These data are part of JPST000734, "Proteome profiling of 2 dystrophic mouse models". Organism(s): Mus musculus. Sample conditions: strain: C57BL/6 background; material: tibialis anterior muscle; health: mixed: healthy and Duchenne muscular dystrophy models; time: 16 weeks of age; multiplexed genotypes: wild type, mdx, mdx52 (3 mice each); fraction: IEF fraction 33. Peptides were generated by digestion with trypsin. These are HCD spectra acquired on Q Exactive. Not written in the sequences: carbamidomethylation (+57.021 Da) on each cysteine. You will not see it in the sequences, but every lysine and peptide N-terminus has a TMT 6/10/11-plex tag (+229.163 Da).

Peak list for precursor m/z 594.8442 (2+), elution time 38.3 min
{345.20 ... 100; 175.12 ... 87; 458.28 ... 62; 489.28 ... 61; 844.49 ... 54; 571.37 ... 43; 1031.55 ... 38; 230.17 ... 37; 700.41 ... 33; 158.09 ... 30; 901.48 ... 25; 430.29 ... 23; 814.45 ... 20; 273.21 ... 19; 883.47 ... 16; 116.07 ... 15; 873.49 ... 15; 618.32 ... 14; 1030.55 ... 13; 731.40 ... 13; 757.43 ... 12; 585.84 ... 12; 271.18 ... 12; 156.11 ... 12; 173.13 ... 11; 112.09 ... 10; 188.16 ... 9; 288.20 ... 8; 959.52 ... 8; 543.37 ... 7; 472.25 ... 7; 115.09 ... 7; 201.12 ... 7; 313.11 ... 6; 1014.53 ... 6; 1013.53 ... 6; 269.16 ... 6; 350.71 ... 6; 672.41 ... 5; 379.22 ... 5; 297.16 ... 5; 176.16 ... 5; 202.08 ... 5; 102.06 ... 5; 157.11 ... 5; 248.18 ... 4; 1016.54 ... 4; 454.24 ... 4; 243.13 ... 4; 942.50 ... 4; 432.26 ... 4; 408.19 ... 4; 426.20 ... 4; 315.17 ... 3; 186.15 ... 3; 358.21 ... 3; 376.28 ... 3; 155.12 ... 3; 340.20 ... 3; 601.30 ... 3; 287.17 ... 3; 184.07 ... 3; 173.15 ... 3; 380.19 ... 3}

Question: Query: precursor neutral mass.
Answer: It is 1187.674 Da, since (m/z − 1.00728) × 2 gives that value.

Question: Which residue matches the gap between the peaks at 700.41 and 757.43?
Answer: It works out to 57.02, which fits glycine (G) (residue mass 57.02).

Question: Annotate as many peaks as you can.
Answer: 175.12 -> y(1) +R, 288.20 -> y(2) +L, 432.26 -> y(4) +GS, 489.28 -> y(5) +G, 618.32 -> y(6) +E, 731.40 -> y(7) +I, 844.49 -> y(8) +I, 345.20 -> b(1) +D, 458.28 -> b(2) +I, 571.37 -> b(3) +I, 700.41 -> b(4) +E, 757.43 -> b(5) +G, 814.45 -> b(6) +G, 901.48 -> b(7) +S, 157.11 -> y(1)-H2O, 158.09 -> y(1)-NH3, 271.18 -> y(2)-NH3, 358.21 -> y(3)-NH3, 472.25 -> y(5)-NH3, 601.30 -> y(6)-NH3, 883.47 -> b(7)-H2O, 430.29 -> a(2), 543.37 -> a(3), 672.41 -> a(4), 873.49 -> a(7), 585.84 -> parent-H2O++, 173.13 -> int SL-CO, 184.07 -> int GGS-H2O, 201.12 -> int SL, 202.08 -> int GGS, 243.13 -> int IE, 315.17 -> int GGSL, 102.06 -> immonium E, 112.09 -> immonium R-NH3, 230.17 -> whole tag

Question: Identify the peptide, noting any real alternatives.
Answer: {"DIIEGGSLR": "almost certain, 99%"}

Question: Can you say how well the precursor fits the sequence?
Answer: A theoretical m/z of 594.8429 puts the error at +2.1 ppm.

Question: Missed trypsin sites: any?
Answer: The peptide contains none.

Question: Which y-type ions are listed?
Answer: y1, y2, y4, y5, y6, y7 and y8.

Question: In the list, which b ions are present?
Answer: b1, b2, b3, b4, b5, b6 and b7.